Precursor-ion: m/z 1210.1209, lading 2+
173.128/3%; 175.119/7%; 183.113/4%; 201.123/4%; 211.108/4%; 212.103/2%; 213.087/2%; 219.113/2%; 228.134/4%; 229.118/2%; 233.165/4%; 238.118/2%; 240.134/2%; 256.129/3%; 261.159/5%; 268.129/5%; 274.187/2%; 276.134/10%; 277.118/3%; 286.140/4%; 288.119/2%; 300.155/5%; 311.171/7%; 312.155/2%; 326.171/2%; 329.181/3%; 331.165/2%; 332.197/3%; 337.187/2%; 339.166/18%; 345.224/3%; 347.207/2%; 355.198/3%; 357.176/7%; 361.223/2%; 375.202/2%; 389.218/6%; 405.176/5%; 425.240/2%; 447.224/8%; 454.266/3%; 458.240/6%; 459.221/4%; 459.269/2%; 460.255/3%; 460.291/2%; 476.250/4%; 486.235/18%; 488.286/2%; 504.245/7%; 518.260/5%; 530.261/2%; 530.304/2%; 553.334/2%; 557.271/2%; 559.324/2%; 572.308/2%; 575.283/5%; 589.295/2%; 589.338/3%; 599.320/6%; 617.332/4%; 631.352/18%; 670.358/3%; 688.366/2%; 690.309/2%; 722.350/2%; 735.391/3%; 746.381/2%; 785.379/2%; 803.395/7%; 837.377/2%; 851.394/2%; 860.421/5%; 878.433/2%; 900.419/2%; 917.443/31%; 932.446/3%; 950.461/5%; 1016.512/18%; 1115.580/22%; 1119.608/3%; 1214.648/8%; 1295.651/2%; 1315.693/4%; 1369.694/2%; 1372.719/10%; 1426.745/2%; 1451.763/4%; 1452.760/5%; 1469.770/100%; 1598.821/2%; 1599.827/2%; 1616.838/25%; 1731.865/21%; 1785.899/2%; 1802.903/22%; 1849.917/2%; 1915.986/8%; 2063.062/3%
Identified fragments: y1+ (175.119), y2+ (274.187), y3+ (345.224), y4+ (459.269), y5+ (530.304), y6+ (631.352), y7+ (746.381), y9+ (860.421), y10+ (917.443), y11+ (1016.512), y12+ (1115.580), y13+ (1214.648), y14+ (1315.693), y15+ (1372.719), y16+ (1469.770), y16++ (735.391), y18+ (1731.865), y19+ (1802.903), y20+ (1915.986), y21+ (2063.062), b2+ (229.118), b3+ (286.140), b4+ (357.176), b5+ (504.245), b6+ (617.332), b7+ (688.366), b8+ (803.395), b9+ (950.461), b17+ (1616.838), y10-NH3+ (900.419), y16-H2O+ (1451.763), b2-H2O+ (211.108), b3-H2O+ (268.129), b4-H2O+ (339.166), b5-H2O+ (486.235), b6-H2O+ (599.320), b7-H2O+ (670.358), b8-H2O+ (785.379), b9-H2O+ (932.446), b17-H2O+ (1598.821), a2+ (201.123), a4+ (329.181), a5+ (476.250), a6+ (589.338), AF internal (219.113), VGA internal (228.134), FL-CO internal (233.165), PGT-H2O internal (238.118), PGT internal (256.129), FL internal (261.159), GAF internal (276.134), DTA internal (288.119), LAD internal (300.155), AFL internal (332.197), PGTV internal (355.198), VGAF internal (375.202), GAFL internal (389.218), FLAD internal (447.224), PGTVV internal (454.266), PGTVVV internal (553.334), y16-H2O+ isotope (1452.760), b17-H2O+ isotope (1599.827)
Proposed peptides:
1) Q(+0.98)VGAFLADFPGTVVVGGGDTANAVR | 0.99
Modified residues: deamidation on Q1 | Formula: C107H167N29O35 | Share of listed intensity explained: 84% | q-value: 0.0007 | Order not fixed by the main ion series: Q1-V2

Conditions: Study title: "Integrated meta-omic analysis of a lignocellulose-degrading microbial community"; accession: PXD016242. Experimental condition: organism: SEM1b microbial consortium (Ruminiclostridium thermocellum, Coprothermobacter proteolyticus, Methanothermobacter thermautotrophicus and others); material: cells from culture; medium: spruce cellulose medium; time: 23 h. The digest was prepared with trypsin. Fragment spectra were generated by HCD and measured on Q Exactive.